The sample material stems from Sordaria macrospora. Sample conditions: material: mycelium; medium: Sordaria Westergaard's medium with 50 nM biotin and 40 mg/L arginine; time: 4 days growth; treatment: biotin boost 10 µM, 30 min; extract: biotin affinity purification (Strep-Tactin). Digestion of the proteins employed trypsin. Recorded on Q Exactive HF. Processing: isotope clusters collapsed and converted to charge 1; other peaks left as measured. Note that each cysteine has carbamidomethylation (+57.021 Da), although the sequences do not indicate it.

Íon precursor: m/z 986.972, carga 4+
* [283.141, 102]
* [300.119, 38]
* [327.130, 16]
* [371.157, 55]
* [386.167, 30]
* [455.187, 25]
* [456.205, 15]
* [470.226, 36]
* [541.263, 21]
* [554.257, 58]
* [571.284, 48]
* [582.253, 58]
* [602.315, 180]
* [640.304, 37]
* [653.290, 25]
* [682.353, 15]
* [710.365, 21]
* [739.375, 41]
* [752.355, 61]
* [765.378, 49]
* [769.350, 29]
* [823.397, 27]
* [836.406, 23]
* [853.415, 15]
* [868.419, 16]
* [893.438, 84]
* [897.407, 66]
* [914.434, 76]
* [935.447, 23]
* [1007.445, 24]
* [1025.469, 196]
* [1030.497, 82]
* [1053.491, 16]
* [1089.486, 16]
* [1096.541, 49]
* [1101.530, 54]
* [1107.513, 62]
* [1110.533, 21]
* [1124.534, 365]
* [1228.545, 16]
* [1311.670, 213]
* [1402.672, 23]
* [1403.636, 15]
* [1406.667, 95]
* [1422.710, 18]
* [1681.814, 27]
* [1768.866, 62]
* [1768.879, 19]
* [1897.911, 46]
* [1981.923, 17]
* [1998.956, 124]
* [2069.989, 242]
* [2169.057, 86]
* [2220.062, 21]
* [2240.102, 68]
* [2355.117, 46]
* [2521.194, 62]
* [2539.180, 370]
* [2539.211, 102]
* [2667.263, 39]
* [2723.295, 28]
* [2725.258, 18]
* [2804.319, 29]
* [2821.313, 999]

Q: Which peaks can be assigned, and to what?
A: {"1124.53": "b11", "2069.99": "y20", "1311.67": "y13", "1025.47": "b10", "602.32": "y6", "1998.96": "y19", "2539.21": "y25", "283.14": "int(PGGA)", "1406.67": "b15", "2169.06": "y21", "893.44": "y9", "1030.50": "y10", "2240.10": "y22", "897.41": "b9", "1107.51": "b11-NH3", "1768.87": "y17", "2521.19": "y25-H2O", "554.26": "b6-NH3", "371.16": "int(APSD)", "1101.53": "y11", "1096.54": "a11", "765.38": "y7", "571.28": "b6", "2355.12": "y23", "1897.91": "y18", "2667.26": "y27", "300.12": "int(PSD)", "470.23": "int(PSDAV)", "386.17": "b4", "2804.32": "y29-NH3", "455.19": "int(PNDQ)", "1402.67": "y29-NH3 2+", "541.26": "int(PSDAVA)", "1422.71": "y14-NH3", "1981.92": "y19-NH3", "327.13": "int(PND)"}

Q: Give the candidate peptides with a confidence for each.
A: AGQEGKPNDQVPGGAPSDAVATESNQQPIAHGAYPGTAEK
Estimated probability: 99%

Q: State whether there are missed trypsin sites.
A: The peptide contains none.

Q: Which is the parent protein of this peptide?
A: RRM domain-containing protein (SMACR_00702, A0A8S8ZWS9), residues 240 to 279.

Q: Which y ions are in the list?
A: y6, y7, y9, y10, y11, y13, y17, y18, y19, y20, y21, y22, y23, y25 and y27.

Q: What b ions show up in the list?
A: b4, b6, b9, b10, b11 and b15.